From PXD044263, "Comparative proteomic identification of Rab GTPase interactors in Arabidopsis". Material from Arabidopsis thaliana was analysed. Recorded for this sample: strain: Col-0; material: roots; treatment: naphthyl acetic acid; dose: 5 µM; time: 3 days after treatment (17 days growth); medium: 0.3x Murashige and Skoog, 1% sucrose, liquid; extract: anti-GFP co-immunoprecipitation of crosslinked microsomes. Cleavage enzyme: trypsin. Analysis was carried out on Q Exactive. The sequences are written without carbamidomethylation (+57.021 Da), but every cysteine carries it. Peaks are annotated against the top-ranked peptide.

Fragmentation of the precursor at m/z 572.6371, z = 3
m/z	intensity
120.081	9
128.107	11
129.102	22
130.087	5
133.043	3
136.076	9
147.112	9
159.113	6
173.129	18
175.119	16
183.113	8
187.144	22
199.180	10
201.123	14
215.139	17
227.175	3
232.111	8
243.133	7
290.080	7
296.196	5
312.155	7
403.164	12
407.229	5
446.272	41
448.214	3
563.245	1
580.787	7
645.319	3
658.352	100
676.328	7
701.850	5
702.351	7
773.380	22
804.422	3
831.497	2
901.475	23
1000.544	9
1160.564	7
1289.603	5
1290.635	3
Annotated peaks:
m/z 175.12: y1
m/z 446.27: y4
m/z 658.35: y6
m/z 773.38: y7
m/z 901.48: y8
m/z 1000.54: y9
m/z 1160.56: y10
m/z 580.79: y10++
m/z 1289.60: y11
m/z 645.32: y11++
m/z 701.85: y12++
m/z 201.12: b2
m/z 183.11: b2-H2O
m/z 296.20: b3-H2O
m/z 173.13: a2
m/z 187.14: int. TI-CO
m/z 199.18: int. IL-CO
m/z 215.14: int. TI
m/z 227.18: int. IL
m/z 243.13: int. LE
m/z 290.08: int. EC
m/z 403.16: int. LEC
m/z 133.04: imm(C(cam))
m/z 702.35: y12++ iso1
Putative peptide: VTILECVKDPDASIR
Probability: 0.99
Other contenders: none
Formula: C73H126N20O25S | Theoretical neutral mass: 1714.8924 Da | Bond coverage: 10 of 14 | Observed mass: 1714.889 Da